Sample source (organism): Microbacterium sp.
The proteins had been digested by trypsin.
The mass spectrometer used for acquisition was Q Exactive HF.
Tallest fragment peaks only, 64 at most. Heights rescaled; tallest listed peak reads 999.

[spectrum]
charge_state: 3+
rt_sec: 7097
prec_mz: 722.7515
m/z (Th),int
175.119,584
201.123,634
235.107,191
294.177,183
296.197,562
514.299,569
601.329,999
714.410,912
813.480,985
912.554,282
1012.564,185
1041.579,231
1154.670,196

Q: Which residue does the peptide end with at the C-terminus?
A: R (arginine).

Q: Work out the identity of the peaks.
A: y1+ +R at 175.119, y4+ +PIE at 514.299, y5+ +S at 601.329, y6+ +L at 714.410, y7+ +V at 813.480, y8+ +V at 912.554, y9+ +E at 1041.579, y10+ +L at 1154.670, b2+ +VT at 201.123, b9+ at 1012.564, b3-H2O+ at 296.197

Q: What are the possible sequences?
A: VTLLLDQTQLEVVLSPIER (0.99)